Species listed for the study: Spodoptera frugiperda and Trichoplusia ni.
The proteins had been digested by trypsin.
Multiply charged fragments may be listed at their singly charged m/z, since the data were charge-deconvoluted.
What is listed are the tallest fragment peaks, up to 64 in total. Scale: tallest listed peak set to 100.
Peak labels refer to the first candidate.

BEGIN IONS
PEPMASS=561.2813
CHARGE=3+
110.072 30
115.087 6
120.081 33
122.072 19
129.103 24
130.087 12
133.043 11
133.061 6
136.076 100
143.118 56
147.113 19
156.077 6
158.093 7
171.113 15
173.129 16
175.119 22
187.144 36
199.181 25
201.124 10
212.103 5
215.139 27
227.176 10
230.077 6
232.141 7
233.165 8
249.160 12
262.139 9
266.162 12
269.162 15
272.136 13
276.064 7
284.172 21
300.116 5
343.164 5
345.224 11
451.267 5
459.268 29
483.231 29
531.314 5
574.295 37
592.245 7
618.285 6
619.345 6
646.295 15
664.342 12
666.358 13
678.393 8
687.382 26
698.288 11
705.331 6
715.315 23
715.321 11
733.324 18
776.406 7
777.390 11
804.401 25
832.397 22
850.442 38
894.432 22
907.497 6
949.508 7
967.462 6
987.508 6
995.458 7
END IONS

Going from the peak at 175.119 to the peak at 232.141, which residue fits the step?
The two peaks differ by 57.022; this matches glycine (G), residue mass 57.021.

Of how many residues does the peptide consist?
14 residues.

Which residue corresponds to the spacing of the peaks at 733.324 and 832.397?
Spacing 99.073 -> valine (V), residue mass 99.068.

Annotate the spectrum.
y1 175.119
y2 232.141
y3 345.224
y4 459.268
y5 574.295
y6 687.382
y7 850.442
y8 949.508
b2 272.136
b4 483.231
b5 646.295
b6 733.324
b7 832.397
b8 995.458
y1-NH3 158.093
b6-H2O 715.315
a6 705.331
a7 804.401
a8 967.462
internal LDN 343.164
imm. Y 136.076

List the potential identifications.
1. RDPNYSVYLDNIGR - high

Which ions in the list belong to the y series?
y1, y2, y3, y4, y5, y6, y7 and y8.

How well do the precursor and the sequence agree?
The computed m/z is 561.2813; the error is therefore +0.1 ppm.